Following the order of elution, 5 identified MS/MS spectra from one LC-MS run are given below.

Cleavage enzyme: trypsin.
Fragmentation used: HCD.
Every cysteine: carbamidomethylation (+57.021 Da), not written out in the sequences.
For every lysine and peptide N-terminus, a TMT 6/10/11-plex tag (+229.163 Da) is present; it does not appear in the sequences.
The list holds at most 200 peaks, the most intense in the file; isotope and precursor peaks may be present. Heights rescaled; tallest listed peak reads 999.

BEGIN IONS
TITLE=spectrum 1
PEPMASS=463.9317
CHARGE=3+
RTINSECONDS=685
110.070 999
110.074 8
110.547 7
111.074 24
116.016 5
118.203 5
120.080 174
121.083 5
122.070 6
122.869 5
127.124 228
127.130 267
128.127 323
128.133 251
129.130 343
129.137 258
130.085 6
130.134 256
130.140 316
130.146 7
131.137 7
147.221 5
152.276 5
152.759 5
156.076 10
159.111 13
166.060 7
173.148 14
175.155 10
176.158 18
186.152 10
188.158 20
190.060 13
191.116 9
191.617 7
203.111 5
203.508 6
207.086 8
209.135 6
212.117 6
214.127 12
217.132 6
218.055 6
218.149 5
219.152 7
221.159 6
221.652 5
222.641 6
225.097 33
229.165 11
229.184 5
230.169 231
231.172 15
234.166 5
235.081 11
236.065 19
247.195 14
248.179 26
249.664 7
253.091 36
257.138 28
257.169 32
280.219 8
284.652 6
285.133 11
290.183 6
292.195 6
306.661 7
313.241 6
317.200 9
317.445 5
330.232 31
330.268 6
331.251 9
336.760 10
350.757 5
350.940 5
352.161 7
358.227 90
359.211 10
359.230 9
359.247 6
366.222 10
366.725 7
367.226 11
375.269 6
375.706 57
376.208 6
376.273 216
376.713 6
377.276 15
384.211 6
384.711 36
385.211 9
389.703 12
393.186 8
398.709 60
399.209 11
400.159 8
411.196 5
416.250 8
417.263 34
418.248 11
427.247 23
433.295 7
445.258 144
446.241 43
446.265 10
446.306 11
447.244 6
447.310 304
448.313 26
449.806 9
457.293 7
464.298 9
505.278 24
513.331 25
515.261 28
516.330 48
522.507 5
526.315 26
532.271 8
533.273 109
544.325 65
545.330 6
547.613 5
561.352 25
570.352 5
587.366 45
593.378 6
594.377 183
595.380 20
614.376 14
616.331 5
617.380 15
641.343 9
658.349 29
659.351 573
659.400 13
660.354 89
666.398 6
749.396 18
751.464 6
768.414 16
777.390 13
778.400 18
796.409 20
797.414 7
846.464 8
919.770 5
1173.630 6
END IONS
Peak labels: imm H at 110.070, b4 at 659.351, tag reporter at 129.130, tag reporter at 128.127, tag reporter at 130.140, y2 at 447.310, tag reporter at 127.130, tag reporter at 129.137, tag reporter at 130.134, tag reporter at 128.133, whole tag at 230.169, tag reporter at 127.124, y1 at 376.273, y3 at 594.377, imm F at 120.080, b2 at 445.258, b1 at 358.227, b4 13C at 660.354, b3 at 544.325, b5^2+ at 398.709, a3 at 516.330, internal DH at 253.091, a2 at 417.263, internal DH-CO at 225.097, a1 at 330.232, internal HF-CO at 257.138, b3-H2O at 526.315, y2 13C at 448.313, imm H 13C at 111.074, b2-H2O at 427.247, y3 13C at 595.380, b5 at 796.409, b5-H2O at 778.400, a5 at 768.414, whole tag 13C at 231.172, y1 13C at 377.276, b5-H2O^2+ at 389.703, b5^2+ 13C at 399.209, internal HF at 285.133, y4^2+ at 366.222, b2 13C at 446.265, b1 13C at 359.230, b4-H2O at 641.343, y5 at 846.464, internal DHF at 400.159, tag reporter at 130.146, tag reporter at 131.137, internal VDH at 352.161, y4^2+ 13C at 366.725, b5 13C at 797.414, y1-NH3 at 359.247, b3 13C at 545.330, imm F 13C at 121.083
Peptide call: QSVDHFAK
Confidence: confident
Modified residues: only the fixed ones
Mass error: -6.1 ppm
Intensity explained: 83%
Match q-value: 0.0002
Neutral mass: 1388.773 Da

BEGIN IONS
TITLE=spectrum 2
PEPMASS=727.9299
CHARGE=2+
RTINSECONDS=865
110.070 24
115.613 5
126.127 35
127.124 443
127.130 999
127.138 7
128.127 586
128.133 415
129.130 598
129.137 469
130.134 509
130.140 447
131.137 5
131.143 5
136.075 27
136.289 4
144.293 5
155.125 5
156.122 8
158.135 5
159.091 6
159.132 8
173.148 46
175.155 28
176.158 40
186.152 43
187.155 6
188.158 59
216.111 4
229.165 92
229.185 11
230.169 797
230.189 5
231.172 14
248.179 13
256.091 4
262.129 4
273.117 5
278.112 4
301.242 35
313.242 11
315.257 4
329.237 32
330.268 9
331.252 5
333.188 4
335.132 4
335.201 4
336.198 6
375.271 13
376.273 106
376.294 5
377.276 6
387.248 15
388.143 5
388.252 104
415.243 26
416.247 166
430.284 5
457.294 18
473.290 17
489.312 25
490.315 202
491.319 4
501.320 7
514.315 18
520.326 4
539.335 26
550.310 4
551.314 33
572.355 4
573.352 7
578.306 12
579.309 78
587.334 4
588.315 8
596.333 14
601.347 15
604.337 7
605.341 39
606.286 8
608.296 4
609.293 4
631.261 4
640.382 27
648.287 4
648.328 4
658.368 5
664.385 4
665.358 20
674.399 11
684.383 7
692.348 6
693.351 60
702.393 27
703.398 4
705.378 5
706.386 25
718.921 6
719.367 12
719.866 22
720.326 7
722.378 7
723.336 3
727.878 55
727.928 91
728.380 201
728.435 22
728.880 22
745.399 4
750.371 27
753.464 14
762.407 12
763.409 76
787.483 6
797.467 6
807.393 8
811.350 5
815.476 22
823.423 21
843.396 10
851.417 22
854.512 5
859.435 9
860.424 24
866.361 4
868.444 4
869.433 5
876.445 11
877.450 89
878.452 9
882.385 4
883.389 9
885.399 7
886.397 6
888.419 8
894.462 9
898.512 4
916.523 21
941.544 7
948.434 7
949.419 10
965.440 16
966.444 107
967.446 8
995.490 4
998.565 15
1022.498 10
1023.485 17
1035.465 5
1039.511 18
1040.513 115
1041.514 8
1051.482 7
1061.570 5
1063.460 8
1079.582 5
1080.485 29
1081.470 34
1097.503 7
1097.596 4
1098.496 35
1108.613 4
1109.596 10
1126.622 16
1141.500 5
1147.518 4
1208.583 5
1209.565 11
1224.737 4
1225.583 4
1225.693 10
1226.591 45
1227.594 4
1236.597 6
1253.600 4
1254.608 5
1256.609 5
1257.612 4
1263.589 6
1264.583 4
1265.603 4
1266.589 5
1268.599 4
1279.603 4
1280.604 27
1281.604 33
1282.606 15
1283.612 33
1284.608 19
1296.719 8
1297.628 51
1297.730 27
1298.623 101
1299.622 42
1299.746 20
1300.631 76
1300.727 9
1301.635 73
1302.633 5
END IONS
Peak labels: tag reporter at 127.130, whole tag at 230.169, tag reporter at 129.130, tag reporter at 128.127, tag reporter at 130.134, tag reporter at 129.137, tag reporter at 130.140, tag reporter at 127.124, tag reporter at 128.133, y1 at 376.273, prec^2+ at 727.928, tag reporter at 126.127, a1 at 301.242, b1 at 329.237, y3 at 640.382, b5 at 702.393, imm Y at 136.075, y2 at 539.335, prec^2+ 13C at 728.435, b6 at 815.476, b7 at 916.523, b2 at 457.294, b3 at 514.315, y8 at 1126.622, b4 at 601.347, y7 at 998.565, whole tag 13C at 231.172, y4 at 753.464, a5 at 674.399, y8-NH3 at 1109.596, y6 at 941.544, a4 at 573.352, tag reporter at 127.138, b5-H2O at 684.383, a6 at 787.483, prec-H2O^2+ at 718.921, y1 13C at 377.276, b6-H2O at 797.467, tag reporter at 131.137, b8-H2O at 1061.570, tag reporter at 131.143, b8 at 1079.582, y5 at 854.512, b7-H2O at 898.512, b5 13C at 703.398, y8-H2O at 1108.613
Peptide call: VQGSTLTYK
Confidence: fairly confident
Modified residues: only the fixed ones
Mass error: -6.4 ppm
Intensity explained: 64%
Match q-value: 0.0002
Neutral mass: 1453.845 Da
Probable second peptide in the scan: WYNGTDNK/2 at m/z 728.38, with y2 at 490.315, b2 at 579.309, y3 at 605.341, b3 at 693.351, y4 at 706.386, b4 at 750.371, y5 at 763.409, b5 at 851.417, y6 at 877.450, b6 at 966.444, y7 at 1040.513, b7 at 1080.485

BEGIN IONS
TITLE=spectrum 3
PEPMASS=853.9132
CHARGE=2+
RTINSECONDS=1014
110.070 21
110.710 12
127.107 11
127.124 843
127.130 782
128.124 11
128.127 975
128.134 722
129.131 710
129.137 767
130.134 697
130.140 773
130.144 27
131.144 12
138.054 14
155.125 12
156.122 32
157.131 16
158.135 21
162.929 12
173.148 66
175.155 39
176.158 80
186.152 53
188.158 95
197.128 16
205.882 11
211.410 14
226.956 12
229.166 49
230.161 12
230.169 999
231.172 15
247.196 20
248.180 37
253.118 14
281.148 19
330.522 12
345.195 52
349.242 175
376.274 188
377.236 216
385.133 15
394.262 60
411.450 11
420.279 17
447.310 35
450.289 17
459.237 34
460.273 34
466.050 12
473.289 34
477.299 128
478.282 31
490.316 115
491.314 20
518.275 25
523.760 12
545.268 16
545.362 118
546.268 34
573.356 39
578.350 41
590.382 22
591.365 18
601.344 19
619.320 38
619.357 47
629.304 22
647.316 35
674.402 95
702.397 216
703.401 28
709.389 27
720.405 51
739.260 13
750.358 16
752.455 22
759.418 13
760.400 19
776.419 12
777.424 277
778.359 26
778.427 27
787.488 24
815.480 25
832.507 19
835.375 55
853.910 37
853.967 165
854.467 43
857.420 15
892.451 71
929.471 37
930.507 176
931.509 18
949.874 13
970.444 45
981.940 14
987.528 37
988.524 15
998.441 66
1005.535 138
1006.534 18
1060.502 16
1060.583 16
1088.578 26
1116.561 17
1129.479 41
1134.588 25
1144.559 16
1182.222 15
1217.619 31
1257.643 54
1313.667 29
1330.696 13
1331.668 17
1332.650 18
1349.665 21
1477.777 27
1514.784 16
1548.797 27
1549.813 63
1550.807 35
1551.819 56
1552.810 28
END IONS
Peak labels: whole tag at 230.169, tag reporter at 128.127, tag reporter at 127.124, tag reporter at 127.130, tag reporter at 130.140, tag reporter at 129.137, tag reporter at 128.134, tag reporter at 129.131, tag reporter at 130.134, y1 at 376.274, b7 at 998.441, b6 at 835.375, b1 at 345.195, a7 at 970.444, y3 at 578.350, b8 at 1129.479, a4 at 619.320, prec^2+ at 853.910, y6 at 929.471, b4 at 647.316, y2 at 447.310, b3 at 546.268, b2 at 459.237, tag reporter at 130.144, y4 at 709.389, b5 at 778.359, a3 at 518.275, b4-H2O at 629.304, a5 at 750.358, whole tag 13C at 231.172, tag reporter at 131.144, tag reporter at 128.124
Peptide call: DNSTMGYMMAK
Confidence: fairly confident
Modified residues: only the fixed ones
Mass error: -7.3 ppm
Intensity explained: 67%
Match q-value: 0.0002
Neutral mass: 1705.812 Da

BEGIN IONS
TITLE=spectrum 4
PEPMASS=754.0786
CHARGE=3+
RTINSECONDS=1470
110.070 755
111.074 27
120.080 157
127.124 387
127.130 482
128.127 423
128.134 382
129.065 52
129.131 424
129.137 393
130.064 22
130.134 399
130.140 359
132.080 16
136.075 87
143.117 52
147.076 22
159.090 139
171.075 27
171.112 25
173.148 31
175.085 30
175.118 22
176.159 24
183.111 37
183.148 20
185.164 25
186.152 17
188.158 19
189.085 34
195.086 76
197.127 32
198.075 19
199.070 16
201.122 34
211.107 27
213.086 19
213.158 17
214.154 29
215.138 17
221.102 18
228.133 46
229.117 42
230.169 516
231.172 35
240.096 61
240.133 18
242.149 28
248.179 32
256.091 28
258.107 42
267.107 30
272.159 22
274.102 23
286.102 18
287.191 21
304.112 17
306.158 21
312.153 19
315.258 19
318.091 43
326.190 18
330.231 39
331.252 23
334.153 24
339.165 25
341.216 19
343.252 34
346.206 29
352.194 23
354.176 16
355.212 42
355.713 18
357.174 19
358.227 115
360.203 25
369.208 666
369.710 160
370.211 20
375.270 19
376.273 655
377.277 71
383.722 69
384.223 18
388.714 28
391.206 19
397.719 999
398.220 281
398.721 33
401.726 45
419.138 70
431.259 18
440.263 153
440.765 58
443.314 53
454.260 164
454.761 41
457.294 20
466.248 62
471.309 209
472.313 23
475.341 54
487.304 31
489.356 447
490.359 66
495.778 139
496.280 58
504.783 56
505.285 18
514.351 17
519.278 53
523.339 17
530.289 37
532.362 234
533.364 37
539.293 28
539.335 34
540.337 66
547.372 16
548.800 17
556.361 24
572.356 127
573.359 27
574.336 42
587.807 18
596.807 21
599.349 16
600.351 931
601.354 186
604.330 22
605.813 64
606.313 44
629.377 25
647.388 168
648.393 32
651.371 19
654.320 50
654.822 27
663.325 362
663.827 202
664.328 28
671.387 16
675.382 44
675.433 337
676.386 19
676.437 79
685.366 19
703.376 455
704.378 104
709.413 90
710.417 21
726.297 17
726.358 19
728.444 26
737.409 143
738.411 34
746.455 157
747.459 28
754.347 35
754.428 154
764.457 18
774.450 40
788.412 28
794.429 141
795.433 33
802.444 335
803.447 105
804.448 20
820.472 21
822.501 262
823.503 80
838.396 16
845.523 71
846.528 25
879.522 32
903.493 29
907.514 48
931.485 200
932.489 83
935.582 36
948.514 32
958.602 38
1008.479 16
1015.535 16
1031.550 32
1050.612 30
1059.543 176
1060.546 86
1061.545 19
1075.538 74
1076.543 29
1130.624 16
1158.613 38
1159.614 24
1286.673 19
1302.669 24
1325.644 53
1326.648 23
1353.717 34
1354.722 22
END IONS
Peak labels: b6^2+ at 397.719, b4 at 600.351, imm H at 110.070, b5^2+ at 369.208, y1 at 376.273, whole tag at 230.169, tag reporter at 127.130, y2 at 489.356, tag reporter at 129.131, tag reporter at 128.127, tag reporter at 130.134, tag reporter at 129.137, tag reporter at 127.124, tag reporter at 128.134, b11^2+ at 663.325, tag reporter at 130.140, y3 at 675.433, b6^2+ 13C at 398.220, y4 at 822.501, b3 at 471.309, b11^2+ 13C at 663.827, b4 13C at 601.354, b7^2+ at 454.260, b5^2+ 13C at 369.710, imm F at 120.080, b5 at 737.409, b6 at 794.429, imm W at 159.090, b8-H2O^2+ at 495.778, a4 at 572.356, b2 at 358.227, a5 at 709.413, y4 13C at 823.503, y3 13C at 676.437, internal HG at 195.086, y1 13C at 377.277, internal TSDD at 419.138, y2 13C at 490.359, b10^2+ at 605.813, b8-H2O^2+ 13C at 496.280, b8^2+ at 504.783, a3 at 443.314, b11 at 1325.644, internal GI-CO at 143.117, b11-H2O^2+ at 654.320, b7 at 907.514, b10^2+ 13C at 606.313, internal SDD at 318.091, internal DI at 229.117, b7^2+ 13C at 454.761, a2 at 330.231, y5 at 935.582, whole tag 13C at 231.172, b5 13C at 738.411, y9 at 1353.717, internal TS at 189.085, internal DI-CO at 201.122, b6 13C at 795.433, b6^2+ 13C2 at 398.721, internal IT-H2O at 197.127, a7 at 879.522, internal EH at 267.107, y6 at 1050.612, b6-H2O^2+ at 388.714, b9-H2O^2+ at 539.293, b11^2+ 13C2 at 664.328, imm H 13C at 111.074, b11-H2O^2+ 13C at 654.822, a4 13C at 573.359, internal TS-H2O at 171.075, internal GI at 171.112, b5-H2O^2+ at 360.203, internal FW at 334.153, b3 13C at 472.313, b11 13C at 1326.648, y9 13C at 1354.722, internal GIT at 272.159, b10-H2O^2+ at 596.807, a5 13C at 710.417, internal FW-CO at 306.158, b1 at 287.191, b5^2+ 13C2 at 370.211, b8^2+ 13C at 505.285, internal TSD-H2O at 286.102, internal TSD at 304.112, internal IT at 215.138
Peptide call: GALEHGITSDDIFWLK
Confidence: confident
Modified residues: only the fixed ones
Mass error: -7.3 ppm
Intensity explained: 72%
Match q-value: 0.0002
Neutral mass: 2259.214 Da

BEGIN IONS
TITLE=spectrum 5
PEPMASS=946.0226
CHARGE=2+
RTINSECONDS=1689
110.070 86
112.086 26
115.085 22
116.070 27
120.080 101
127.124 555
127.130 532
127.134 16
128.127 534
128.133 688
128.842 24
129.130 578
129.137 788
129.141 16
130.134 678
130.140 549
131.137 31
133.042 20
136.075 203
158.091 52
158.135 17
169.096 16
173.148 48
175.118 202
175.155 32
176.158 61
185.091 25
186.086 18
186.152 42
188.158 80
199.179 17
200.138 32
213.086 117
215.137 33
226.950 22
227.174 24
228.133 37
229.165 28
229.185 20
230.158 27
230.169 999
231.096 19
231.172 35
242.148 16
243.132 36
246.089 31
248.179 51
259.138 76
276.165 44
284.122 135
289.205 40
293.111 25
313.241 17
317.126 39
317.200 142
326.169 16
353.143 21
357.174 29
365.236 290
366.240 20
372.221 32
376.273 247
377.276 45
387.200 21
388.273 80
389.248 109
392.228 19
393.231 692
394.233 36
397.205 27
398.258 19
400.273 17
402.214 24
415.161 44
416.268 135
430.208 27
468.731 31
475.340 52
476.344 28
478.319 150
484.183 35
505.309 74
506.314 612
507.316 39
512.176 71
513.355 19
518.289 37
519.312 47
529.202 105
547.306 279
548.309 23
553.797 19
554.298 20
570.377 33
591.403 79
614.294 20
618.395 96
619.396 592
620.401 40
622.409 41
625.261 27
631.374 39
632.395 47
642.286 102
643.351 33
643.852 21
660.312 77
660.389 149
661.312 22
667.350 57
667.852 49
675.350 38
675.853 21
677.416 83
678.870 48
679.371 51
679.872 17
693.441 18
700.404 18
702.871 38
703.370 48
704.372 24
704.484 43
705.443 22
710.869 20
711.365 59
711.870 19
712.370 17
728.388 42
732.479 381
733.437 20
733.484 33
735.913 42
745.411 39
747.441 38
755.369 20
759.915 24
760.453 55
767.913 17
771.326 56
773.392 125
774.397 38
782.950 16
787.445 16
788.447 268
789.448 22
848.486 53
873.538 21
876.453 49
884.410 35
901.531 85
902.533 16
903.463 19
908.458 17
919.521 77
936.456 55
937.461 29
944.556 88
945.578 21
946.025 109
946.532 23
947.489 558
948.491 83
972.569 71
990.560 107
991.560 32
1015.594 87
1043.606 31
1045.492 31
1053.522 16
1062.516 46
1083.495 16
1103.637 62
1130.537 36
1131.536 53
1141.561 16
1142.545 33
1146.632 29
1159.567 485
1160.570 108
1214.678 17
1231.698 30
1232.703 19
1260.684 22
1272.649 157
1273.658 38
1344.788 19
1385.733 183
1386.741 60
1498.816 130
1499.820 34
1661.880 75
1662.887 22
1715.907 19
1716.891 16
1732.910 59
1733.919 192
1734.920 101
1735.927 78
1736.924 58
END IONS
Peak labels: whole tag at 230.169, tag reporter at 129.137, b1 at 393.231, tag reporter at 128.133, tag reporter at 130.134, b2 at 506.314, b3 at 619.396, tag reporter at 129.130, tag reporter at 127.124, tag reporter at 130.140, tag reporter at 128.127, tag reporter at 127.130, y10 at 1159.567, b4 at 732.479, a1 at 365.236, imm Y at 136.075, y1 at 175.118, y12 at 1385.733, y11 at 1272.649, a2 at 478.319, internal PDA at 284.122, y13 at 1498.816, internal PD at 213.086, y3 at 389.248, prec^2+ at 946.025, y10 13C at 1160.570, internal PDAMN at 529.202, internal PDAMNI at 642.286, b7 at 1015.594, a3 at 591.403, y2-NH3 at 259.138, y12 13C at 1386.741, y1-NH3 at 158.091, y7 at 876.453, y9 at 1062.516, internal PDAM at 415.161, y2 at 276.165, a4 at 704.484, y6-NH3 at 728.388, b3 13C at 620.401, y6 at 745.411, internal AMN at 317.126, y5 at 631.374, b2 13C at 507.316, y11 13C at 1273.658, internal NI at 228.133, y4 at 518.289, b1 13C at 394.233, internal IE at 243.132, whole tag 13C at 231.172, y13 13C at 1499.820, b4 13C at 733.484, y10-NH3 at 1142.545, internal LT at 215.137, y3-NH3 at 372.221, internal NI-CO at 200.138, y9-NH3 at 1045.492, tag reporter at 131.137, internal MN at 246.089, b8 at 1146.632, internal NIE at 357.174, internal LPDA at 397.205, internal AMNI at 430.208, imm R-NH3 at 112.086, internal PD-CO at 185.091, internal IL at 227.174, prec^2+ 13C at 946.532, b9 at 1260.684, a1 13C at 366.240, internal IL-CO at 199.179, tag reporter at 129.141, y10-H2O at 1141.561, tag reporter at 127.134, internal LPD at 326.169
Peptide call: YILLPDAMNIELTR
Confidence: confident
Modified residues: only the fixed ones
Mass error: -9.6 ppm
Intensity explained: 65%
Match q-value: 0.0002
Neutral mass: 1890.031 Da